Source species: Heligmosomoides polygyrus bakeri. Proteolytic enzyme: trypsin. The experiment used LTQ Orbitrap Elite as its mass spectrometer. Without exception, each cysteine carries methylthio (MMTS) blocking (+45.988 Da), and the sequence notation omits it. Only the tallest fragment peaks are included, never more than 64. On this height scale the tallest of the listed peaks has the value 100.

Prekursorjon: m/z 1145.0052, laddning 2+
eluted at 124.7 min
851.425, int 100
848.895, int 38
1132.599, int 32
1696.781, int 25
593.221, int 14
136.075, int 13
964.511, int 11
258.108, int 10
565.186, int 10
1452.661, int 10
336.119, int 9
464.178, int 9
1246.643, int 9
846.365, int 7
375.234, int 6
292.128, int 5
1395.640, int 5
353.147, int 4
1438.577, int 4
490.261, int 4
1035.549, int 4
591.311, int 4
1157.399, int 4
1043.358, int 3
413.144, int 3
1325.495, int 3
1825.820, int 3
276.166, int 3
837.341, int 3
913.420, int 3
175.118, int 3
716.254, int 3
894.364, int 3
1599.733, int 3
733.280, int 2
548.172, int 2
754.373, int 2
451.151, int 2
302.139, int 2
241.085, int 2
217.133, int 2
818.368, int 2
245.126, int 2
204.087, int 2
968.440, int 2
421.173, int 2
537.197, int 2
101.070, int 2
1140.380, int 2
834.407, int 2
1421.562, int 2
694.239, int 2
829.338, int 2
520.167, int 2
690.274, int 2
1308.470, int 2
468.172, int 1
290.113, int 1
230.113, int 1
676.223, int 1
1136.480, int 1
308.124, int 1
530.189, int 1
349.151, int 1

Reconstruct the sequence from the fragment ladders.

The 2+ precursor ion, m/z 1145.0052, has neutral mass 2287.996 Da.

y ladder (C-terminus first), start = water + proton (19.018):
y1 175.118: +156.100 = R
y2 276.166: +101.048 = T
y3 375.234: +99.068 = V
y4 490.261: +115.027 = D
y5 591.311: +101.050 = T
y6 754.373: +163.062 = Y
y7 851.425: +97.052 = P
y8 964.511: +113.086 = L/I
y9 1035.549: +71.038 = A
y10 1132.599: +97.050 = P
y11 1246.643: +114.044 = N
y12 1395.640: +148.997 = C(+45.99)
y13 1452.661: +57.021 = G
y14 1599.733: +147.072 = F
y15 1696.781: +97.048 = P
y16 1825.820: +129.039 = E
Remainder from the last y ion to MH+: 463.18 = residues not identified by this step

Starting from a proton (1.007), the b series reads from the N-terminus:
b? 336.119: +335.112 = residues not identified by this step
b? 464.178: +128.059 = Q
b? 593.221: +129.043 = E
b? 690.274: +97.053 = P
b? 837.341: +147.067 = F
b? 894.364: +57.023 = G
b? 1043.358: +148.994 = C(+45.99)
b? 1157.399: +114.041 = N
b? 1325.495: +168.096 = possibly A + P
b? 1438.577: +113.082 = L/I

Partial sequence: (335.112 Da)QEPFGCNPALPYTDVTR. Mass does not tell L from I, so L stands for either.

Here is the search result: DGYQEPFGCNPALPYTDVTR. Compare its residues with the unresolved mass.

DGY weighs 335.112, for the gap of 335.112.
Total: 2287.988 Da calculated, 2287.996 Da from the precursor.

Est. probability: 0.99
What each peak is:
y7 851.425
y15^2+ 848.895
y10 1132.599
y15 1696.781
b5 593.221
immonium Y 136.075
y8 964.511
internal QE 258.108
internal PFGCN 565.186
y13 1452.661
b3 336.119
b4 464.178
y11 1246.643
y3 375.234
internal YQ 292.128
y12 1395.640
b13 1438.577
y4 490.261
y9 1035.549
y5 591.311
b10 1157.399
b9 1043.358
b12 1325.495
y16 1825.820
y2 276.166
b7 837.341
y16^2+ 913.420
y1 175.118
b8 894.364
y14 1599.733
y6 754.373
y17-18^2+ 968.440
internal YQE 421.173
immonium Q 101.070
b10-17 1140.380
y7-17 834.407
b13-17 1421.562
b6 690.274
b12-17 1308.470
internal QE-28 230.113
precursor-17^2+ 1136.480
a3 308.124
internal GYQ 349.151